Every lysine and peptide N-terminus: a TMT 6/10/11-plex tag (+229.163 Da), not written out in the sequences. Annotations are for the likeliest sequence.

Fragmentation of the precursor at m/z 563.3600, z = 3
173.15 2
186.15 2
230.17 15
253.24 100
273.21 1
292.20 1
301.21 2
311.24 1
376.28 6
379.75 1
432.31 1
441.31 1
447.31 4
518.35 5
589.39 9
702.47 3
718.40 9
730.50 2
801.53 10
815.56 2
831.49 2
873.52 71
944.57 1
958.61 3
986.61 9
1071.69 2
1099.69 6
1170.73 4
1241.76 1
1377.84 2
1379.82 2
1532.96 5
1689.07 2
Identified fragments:
m/z 376.28: y1+ +K
m/z 447.31: y2+ +A
m/z 518.35: y3+ +A
m/z 589.39: y4+ +A
m/z 702.47: y5+ +I
m/z 815.56: y6+ +I
m/z 379.75: b3++ +KGN
m/z 873.52: b4+ +D
m/z 986.61: b5+ +I
m/z 1099.69: b6+ +I
m/z 1170.73: b7+ +A
m/z 1241.76: b8+ +A
m/z 730.50: a3+
m/z 958.61: a5+
m/z 1071.69: a6+
m/z 230.17: intact tag
Proposed peptide: KGNDIIAAAK, 0.99
Formula: C67[13C]12H137N16[15N]3O20
Calculated monoisotopic mass: 1687.0601 Da
Bond coverage: 7 of 9
Protein match: Vinculin (VCL, P18206)
Location: 983-992
Organism: Homo sapiens
Order not shown by the fragments: K1-N3

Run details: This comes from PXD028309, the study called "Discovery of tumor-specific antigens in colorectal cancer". Sample: Homo sapiens. Recorded for this sample: material: colon tissue (tumor and matched normal adjacent tissue); clinical group: colorectal cancer patient; extract: MHC class I immunoprecipitation (W6/32); tmt channels: normal adjacent tissue (126) and tumor (127N). Peptides were produced with trypsin as the protease. For these measurements the instrument was Orbitrap Exploris 480.